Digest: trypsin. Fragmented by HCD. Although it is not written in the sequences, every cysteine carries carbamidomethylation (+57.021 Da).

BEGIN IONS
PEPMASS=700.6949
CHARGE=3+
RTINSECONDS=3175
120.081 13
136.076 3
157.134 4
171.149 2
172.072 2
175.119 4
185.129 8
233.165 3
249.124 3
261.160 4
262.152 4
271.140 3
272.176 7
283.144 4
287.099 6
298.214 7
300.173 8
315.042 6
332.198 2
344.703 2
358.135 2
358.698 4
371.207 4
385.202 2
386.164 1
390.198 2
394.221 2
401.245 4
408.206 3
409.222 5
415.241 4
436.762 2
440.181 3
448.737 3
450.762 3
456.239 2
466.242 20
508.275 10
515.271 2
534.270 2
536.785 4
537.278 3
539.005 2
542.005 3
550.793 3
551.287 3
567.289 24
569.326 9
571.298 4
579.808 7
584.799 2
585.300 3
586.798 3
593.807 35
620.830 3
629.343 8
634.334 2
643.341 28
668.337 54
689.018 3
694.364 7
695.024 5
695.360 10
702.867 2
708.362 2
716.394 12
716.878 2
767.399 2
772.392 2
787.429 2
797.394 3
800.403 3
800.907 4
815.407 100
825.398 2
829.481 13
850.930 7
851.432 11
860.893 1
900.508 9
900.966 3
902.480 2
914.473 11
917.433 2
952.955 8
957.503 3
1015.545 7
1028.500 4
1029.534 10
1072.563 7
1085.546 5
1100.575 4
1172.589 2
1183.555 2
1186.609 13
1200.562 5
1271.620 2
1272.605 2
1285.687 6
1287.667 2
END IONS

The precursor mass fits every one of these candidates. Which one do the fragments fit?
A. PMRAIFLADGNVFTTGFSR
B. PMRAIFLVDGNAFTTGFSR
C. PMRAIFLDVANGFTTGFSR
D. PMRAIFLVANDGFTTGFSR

Chosen: A (PMRAIFLADGNVFTTGFSR). b and y ion matches: 31 for A, 22 for B, 20 for C and 20 for D.

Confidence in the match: 0.99
Matched peaks:
y1: 175.119
y2: 262.152
y3: 409.222
y4: 466.242
y5: 567.289
y6: 668.337
y7: 815.407
y7^2: 408.206
y8: 914.473
y10: 1085.546
y11: 1200.562
y12: 1271.620
b3: 385.202
b4: 456.239
b5: 569.326
b6: 716.394
b6^2: 358.698
b7: 829.481
b7^2: 415.241
b8: 900.508
b8^2: 450.762
b9: 1015.545
b9^2: 508.275
b10: 1072.563
b10^2: 536.785
b11: 1186.609
b11^2: 593.807
b12: 1285.687
b12^2: 643.341
b13^2: 716.878
b14^2: 767.399
y7-H2O: 797.394
y8-H2O^2: 448.737
y10-H2O^2: 534.270
y11-NH3: 1183.555
b11-H2O^2: 584.799
b11-NH3^2: 585.300
b12-H2O^2: 634.334
b13-NH3^2: 708.362
precursor-NH3^3: 695.024
internal AI-CO: 157.134
internal GN: 172.072
internal AI: 185.129
internal IF-CO: 233.165
internal FT: 249.124
internal IF: 261.160
internal GNV: 271.140
internal DGN: 287.099
internal AIF: 332.198
internal ADGN: 358.135
Imm-F: 120.081
precursor-NH3^3+i: 695.360